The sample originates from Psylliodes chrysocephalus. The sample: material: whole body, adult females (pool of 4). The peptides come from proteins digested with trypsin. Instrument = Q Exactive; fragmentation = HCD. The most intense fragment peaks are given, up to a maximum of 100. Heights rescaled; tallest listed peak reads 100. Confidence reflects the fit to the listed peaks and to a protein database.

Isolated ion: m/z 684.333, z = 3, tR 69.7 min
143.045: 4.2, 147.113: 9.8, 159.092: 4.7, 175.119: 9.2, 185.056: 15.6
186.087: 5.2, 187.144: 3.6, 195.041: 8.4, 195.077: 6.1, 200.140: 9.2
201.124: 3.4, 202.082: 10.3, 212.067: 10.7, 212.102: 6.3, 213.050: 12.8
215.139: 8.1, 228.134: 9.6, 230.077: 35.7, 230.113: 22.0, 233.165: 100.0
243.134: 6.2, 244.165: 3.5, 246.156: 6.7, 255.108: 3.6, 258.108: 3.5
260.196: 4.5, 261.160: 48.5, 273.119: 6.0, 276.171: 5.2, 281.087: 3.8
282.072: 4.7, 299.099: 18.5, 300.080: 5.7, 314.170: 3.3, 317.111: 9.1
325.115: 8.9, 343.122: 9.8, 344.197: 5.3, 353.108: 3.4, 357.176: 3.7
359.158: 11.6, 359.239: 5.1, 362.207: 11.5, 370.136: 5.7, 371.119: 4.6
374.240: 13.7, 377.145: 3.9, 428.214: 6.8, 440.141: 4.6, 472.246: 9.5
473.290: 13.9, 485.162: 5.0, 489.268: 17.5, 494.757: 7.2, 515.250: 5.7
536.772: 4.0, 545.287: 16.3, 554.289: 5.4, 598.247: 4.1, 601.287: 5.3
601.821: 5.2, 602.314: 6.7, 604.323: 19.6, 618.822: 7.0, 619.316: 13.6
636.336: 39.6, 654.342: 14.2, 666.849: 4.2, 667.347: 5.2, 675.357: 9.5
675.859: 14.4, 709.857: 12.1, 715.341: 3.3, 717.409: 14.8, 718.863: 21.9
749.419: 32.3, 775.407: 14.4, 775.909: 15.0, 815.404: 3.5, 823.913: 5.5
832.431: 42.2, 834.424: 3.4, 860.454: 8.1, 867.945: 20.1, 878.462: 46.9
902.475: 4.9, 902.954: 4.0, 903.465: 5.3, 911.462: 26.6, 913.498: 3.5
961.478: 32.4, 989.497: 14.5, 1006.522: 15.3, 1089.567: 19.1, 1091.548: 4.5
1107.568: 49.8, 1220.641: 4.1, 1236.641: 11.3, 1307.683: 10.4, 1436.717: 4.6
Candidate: DNSANLEAFKEDLMNIAR (99%)
Theoretical neutral mass: 2049.9790 Da
Explained intensity: 41%
Bond coverage: 15 of 17
Taxon: Psylliodes chrysocephalus
Measured neutral mass: 2049.977 Da
Matched peaks:
m/z 832.431: y7
m/z 230.077: b2
m/z 961.478: y8
m/z 911.462: y16 2+
m/z 718.863: y12 2+
m/z 867.945: y15 2+
m/z 604.323: y5
m/z 1089.567: y9
m/z 299.099: b3-H2O
m/z 545.287: y9 2+
m/z 775.909: y13 2+ isotope
m/z 717.409: y6
m/z 775.407: y13 2+
m/z 654.342: y11 2+
m/z 473.290: y4
m/z 213.050: b2-NH3
m/z 709.857: y12-H2O 2+
m/z 1236.641: y10
m/z 212.067: b2-H2O
m/z 1307.683: y11
m/z 202.082: a2
m/z 175.119: y1
m/z 317.111: b3
m/z 618.822: y10 2+
m/z 428.214: internal ANLE
m/z 246.156: y2
m/z 273.119: internal NSA
m/z 370.136: b4-H2O
m/z 300.080: b3-NH3
m/z 823.913: y14-NH3 2+
m/z 359.239: y3
m/z 485.162: b5-NH3
m/z 371.119: b4-NH3
m/z 1436.717: y12
m/z 598.247: b6-NH3
m/z 536.772: y9-NH3 2+
m/z 902.954: y16-NH3 2+
m/z 357.176: internal NLE
m/z 255.108: internal NSA-H2O
m/z 815.404: y7-NH3
m/z 314.170: internal LEA
m/z 715.341: b13-H2O 2+
Likely co-fragmented peptide: FLTQEIFDNLK (2+, m/z 684.36): y1 147.113, y2 260.196, b2 261.160, b3 362.207, y3 374.240, y4 489.268, y5 636.336, y6 749.419, y7 878.462, y8 1006.522, y9 1107.568